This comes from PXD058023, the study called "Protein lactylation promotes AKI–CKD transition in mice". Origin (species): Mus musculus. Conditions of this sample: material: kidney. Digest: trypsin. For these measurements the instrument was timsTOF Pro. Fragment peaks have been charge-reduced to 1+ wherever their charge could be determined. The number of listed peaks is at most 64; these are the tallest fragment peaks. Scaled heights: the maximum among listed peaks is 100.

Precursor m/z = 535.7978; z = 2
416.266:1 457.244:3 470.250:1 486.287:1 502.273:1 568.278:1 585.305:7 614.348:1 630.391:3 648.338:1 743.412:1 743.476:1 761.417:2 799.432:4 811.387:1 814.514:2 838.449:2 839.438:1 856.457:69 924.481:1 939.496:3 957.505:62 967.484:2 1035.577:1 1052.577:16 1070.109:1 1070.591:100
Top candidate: ITGK(hib)QFYK [90%]
Chemical formula: C51H79N11O14
Calculated monoisotopic mass: 1069.5808 Da
Intensity explained: 89%
Backbone bonds with an ion: 7 of 7
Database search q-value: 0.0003
Protein match: Large neutral amino acids transporter small subunit 4 (Slc43a2, Q8CGA3)
Organism: Mus musculus
Assignments:
416.266 1 unassigned
457.244 3 y3
470.250 1 y7-H2O^2+
486.287 1 b4
502.273 1 unassigned
568.278 1 y4-NH3
585.305 7 y4
614.348 1 b5
630.391 3 unassigned
648.338 1 unassigned
743.412 1 b6-H2O
743.476 1 unassigned
761.417 2 b6
799.432 4 y5
811.387 1 unassigned
814.514 2 unassigned
838.449 2 unassigned
839.438 1 y6-NH3
856.457 69 y6
924.481 1 b7
939.496 3 y7-H2O
957.505 62 y7
967.484 2 unassigned
1035.577 1 unassigned
1052.577 16 unassigned
1070.109 1 unassigned
1070.591 100 p